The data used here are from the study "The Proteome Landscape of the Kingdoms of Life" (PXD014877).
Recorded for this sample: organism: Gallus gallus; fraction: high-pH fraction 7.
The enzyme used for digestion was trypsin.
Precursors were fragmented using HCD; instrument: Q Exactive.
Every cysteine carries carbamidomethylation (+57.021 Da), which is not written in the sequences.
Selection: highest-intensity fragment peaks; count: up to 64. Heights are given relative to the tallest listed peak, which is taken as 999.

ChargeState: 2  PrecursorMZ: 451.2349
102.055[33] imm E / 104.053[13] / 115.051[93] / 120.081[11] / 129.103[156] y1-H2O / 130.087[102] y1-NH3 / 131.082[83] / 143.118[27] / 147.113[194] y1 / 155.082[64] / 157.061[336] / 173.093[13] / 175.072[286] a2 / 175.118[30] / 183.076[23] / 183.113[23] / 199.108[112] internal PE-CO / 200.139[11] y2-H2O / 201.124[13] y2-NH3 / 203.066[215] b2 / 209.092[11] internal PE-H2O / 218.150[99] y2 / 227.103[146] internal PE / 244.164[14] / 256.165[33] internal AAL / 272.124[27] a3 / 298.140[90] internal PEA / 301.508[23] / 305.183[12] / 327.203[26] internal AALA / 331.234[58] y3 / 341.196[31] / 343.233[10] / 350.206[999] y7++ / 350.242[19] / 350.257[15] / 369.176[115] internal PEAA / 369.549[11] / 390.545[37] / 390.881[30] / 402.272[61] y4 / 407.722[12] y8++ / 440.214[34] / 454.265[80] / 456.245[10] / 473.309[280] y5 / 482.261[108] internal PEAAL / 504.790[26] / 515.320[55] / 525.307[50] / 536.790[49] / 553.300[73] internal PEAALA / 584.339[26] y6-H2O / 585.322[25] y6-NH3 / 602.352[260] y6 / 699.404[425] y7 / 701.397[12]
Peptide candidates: {"SDPEAALAK": "very strong"}
Mods: none
Calculated mass: 900.4553 Da
Precursor error: -0.0 ppm
Matched intensity: 76%
Bond coverage: 8 of 8
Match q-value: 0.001
Organism: Gallus gallus
Residues the ladder does not order: none